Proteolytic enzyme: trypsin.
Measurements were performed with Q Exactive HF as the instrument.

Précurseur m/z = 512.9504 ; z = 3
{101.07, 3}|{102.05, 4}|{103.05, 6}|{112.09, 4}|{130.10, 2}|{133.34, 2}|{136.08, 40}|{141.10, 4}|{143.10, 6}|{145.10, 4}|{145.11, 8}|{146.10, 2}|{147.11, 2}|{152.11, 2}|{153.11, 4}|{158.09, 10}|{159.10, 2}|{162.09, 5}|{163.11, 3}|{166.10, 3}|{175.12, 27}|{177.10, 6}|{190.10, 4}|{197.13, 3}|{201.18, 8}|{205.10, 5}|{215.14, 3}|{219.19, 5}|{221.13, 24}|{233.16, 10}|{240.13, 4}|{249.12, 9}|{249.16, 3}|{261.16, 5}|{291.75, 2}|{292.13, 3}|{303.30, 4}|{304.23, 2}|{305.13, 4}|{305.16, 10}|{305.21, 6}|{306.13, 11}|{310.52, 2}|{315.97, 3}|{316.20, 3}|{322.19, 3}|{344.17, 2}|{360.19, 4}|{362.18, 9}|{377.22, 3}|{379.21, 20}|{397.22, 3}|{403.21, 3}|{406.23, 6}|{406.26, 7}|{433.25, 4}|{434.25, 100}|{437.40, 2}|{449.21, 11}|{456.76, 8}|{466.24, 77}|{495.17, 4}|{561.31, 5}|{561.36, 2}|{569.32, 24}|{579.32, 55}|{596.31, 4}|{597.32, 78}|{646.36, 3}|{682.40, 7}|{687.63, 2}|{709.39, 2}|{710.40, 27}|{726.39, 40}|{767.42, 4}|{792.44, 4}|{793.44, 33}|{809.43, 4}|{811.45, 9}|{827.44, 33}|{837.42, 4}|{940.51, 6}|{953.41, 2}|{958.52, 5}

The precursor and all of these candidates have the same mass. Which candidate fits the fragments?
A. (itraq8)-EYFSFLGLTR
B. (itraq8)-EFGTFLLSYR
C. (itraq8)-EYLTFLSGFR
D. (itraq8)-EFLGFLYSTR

The answer is C. Per candidate, the matched b and y ions number 4 for A, 2 for B, 13 for C and 2 for D.

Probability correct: 99%
Fragment ions:
175.12	y1
322.19	y2
379.21	y3
466.24	y4
579.32	y5
726.39	y6
827.44	y7
940.51	y8
434.25	b1
597.32	b2
710.40	b3
811.45	b4
958.52	b5
158.09	y1-NH3
305.16	y2-NH3
362.18	y3-NH3
449.21	y4-NH3
561.31	y5-H2O
809.43	y7-H2O
793.44	b4-H2O
406.26	a1
569.32	a2
682.40	a3
177.10	internal-GF-CO
197.13	internal-LT-H2O
205.10	internal-GF
215.14	internal-LT
221.13	internal-TF-CO
233.16	internal-FL-CO
249.12	internal-TF
261.16	internal-FL
292.13	internal-SGF
102.05	imm(E)
112.09	imm(R-NH3)
136.08	imm(Y)
305.21	cleaved tag